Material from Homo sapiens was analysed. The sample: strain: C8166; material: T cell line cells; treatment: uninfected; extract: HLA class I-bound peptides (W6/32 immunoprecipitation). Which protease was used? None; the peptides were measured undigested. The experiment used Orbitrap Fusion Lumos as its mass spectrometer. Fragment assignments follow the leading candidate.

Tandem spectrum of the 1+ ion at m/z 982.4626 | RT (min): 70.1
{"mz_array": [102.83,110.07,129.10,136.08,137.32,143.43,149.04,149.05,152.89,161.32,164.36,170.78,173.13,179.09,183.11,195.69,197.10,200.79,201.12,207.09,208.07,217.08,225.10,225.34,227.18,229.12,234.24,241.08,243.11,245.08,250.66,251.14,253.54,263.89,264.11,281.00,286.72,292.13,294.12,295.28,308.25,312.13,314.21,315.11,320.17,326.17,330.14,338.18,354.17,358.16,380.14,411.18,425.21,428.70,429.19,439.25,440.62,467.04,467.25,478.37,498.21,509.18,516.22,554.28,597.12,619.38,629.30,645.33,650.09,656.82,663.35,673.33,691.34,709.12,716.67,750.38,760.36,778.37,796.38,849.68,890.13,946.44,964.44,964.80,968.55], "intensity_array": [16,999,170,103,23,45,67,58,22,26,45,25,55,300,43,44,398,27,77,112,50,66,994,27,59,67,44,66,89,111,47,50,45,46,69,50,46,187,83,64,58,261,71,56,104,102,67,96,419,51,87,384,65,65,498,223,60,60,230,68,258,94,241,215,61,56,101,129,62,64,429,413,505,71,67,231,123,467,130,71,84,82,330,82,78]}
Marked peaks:
ion	m/z
y2	292.13
y3	429.19
y4	516.22
y5	629.30
b2	241.08
b3	354.17
b4	467.25
b5	554.28
b6	691.34
b7	778.37
y3-H2O	411.18
y4-H2O	498.21
b6-H2O	673.33
b7-H2O	760.36
a3	326.17
a4	439.25
a6	663.35
a7	750.38
precursor-H2O	964.44
LS-CO internal	173.13
LS-H2O internal	183.11
SH-CO internal	197.10
LS internal	201.12
SH-H2O internal	207.09
SH internal	225.10
LL internal	227.18
SHS-H2O internal	294.12
SHS internal	312.13
LLS internal	314.21
LSH-H2O internal	320.17
LSH internal	338.18
LSHS internal	425.21
imm. H	110.07
Candidates, best first:
- [Gln->pyro-Glu]-QELLSHSW (99%)
Elemental formula: C45H63N11O14
Calculated mass: 981.4556 Da
Bond coverage: 6 of 7
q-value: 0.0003
Protein match: Inactive tyrosine-protein kinase PRAG1 (PRAG1, Q86YV5)
Residues the ladder does not order: Q1-E2